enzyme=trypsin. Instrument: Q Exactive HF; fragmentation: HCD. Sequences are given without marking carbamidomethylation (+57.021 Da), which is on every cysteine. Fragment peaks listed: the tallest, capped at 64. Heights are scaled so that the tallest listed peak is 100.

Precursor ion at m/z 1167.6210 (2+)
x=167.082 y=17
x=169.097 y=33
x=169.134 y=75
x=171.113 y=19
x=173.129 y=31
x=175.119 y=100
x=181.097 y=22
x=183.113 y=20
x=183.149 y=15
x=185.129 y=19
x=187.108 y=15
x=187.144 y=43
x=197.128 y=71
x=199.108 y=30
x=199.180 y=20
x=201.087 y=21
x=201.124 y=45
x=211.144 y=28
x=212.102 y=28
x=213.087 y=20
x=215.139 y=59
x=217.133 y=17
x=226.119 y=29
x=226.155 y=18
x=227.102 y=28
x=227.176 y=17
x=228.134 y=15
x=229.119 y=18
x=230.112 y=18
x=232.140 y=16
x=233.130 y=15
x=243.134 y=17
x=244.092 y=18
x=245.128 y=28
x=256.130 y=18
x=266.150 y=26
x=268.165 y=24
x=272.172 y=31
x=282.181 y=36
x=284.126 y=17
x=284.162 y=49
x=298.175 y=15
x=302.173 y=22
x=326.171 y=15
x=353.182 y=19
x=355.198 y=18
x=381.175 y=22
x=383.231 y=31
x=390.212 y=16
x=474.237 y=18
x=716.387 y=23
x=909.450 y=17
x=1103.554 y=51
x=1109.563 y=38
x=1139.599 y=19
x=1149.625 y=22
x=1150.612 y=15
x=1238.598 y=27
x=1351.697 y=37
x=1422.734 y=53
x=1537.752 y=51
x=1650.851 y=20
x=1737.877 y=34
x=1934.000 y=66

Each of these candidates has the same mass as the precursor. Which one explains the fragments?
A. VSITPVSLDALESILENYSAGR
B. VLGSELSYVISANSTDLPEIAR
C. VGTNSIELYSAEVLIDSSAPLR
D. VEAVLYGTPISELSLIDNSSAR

A = VSITPVSLDALESILENYSAGR.

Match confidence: 99%
Identified fragments: 175.119 -> y1; 232.140 -> y2; 390.212 -> y4; 909.450 -> y8; 1109.563 -> y10; 1238.598 -> y11; 1351.697 -> y12; 1422.734 -> y13; 1537.752 -> y14; 1650.851 -> y15; 1737.877 -> y16; 1934.000 -> y18; 187.108 -> b2; 169.097 -> b2-H2O; 282.181 -> b3-H2O; 383.231 -> b4-H2O; 266.150 -> int. PVS-H2O; 284.162 -> int. PVS; 302.173 -> int. SIT